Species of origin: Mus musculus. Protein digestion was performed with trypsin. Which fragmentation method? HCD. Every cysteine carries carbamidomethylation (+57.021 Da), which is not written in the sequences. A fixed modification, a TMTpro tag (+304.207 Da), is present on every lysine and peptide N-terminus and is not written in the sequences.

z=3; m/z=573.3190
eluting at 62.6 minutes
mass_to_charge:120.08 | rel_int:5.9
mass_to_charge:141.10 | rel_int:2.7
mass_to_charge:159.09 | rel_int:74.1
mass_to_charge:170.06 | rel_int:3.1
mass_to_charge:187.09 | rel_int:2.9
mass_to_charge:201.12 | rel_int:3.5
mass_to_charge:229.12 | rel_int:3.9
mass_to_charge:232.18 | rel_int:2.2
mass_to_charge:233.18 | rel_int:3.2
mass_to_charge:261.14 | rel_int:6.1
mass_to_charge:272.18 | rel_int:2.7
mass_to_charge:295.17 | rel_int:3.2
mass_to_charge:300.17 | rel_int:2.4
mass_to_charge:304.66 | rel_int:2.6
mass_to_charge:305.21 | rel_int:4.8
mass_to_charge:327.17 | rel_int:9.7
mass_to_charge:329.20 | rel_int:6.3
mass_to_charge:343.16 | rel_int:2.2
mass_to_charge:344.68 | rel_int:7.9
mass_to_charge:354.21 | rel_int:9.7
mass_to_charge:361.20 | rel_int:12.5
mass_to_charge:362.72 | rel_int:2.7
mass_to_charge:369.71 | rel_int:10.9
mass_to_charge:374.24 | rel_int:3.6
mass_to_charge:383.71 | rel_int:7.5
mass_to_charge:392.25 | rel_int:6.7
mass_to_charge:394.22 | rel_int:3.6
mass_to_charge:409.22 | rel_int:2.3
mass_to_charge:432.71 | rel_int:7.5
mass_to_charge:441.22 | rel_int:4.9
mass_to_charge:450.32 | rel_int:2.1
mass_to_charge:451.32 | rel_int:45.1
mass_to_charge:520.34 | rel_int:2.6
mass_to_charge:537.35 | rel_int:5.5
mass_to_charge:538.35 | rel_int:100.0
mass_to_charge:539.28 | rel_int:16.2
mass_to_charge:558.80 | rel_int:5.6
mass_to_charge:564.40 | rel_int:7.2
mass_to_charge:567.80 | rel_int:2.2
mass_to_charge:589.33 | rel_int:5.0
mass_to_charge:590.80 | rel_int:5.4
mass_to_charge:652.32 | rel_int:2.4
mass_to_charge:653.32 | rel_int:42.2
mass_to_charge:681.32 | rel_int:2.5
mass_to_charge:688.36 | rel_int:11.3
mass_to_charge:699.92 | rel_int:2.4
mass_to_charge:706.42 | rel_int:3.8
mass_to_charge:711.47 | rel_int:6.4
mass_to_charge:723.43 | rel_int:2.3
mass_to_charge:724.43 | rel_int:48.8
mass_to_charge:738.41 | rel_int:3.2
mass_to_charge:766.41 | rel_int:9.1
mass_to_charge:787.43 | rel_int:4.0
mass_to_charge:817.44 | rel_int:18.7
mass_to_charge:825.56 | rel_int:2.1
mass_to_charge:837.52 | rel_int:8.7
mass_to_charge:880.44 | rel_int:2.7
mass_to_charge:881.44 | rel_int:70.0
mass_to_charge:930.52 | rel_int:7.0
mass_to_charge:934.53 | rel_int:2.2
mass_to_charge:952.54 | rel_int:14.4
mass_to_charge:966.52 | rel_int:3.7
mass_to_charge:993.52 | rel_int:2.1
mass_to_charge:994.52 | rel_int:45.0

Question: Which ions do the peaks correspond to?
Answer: 451.32 y1 | 538.35 y2 | 724.43 y3 | 362.72 y3^2 | 837.52 y4 | 952.54 y5 | 392.25 b1 | 539.28 b2 | 653.32 b3 | 766.41 b4 | 881.44 b5 | 994.52 b6 | 520.34 y2-18 | 706.42 y3-18 | 354.21 y3-17^2 | 934.53 y5-18 | 589.33 b3-64 | 817.44 b5-64 | 930.52 b6-64 | 738.41 a4 | 966.52 a6 | 201.12 int(ID-28) | 229.12 int(ID) | 272.18 int(LW-28) | 300.17 int(LW) | 343.16 int(NID) | 159.09 immonium W | 305.21 tag ion

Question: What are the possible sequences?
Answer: SM[Oxidation]NIDLWSK
ID confidence: secure

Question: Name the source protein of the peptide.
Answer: Leucine-rich PPR motif-containing protein, mitochondrial (Lrpprc, Q6PB66), residues 550 to 558.

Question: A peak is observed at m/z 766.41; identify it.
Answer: Assignment for m/z 766.41: b4, i.e. the first 4 residues (SMNI), charge 1+.

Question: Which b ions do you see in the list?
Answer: b1, b2, b3, b4, b5 and b6.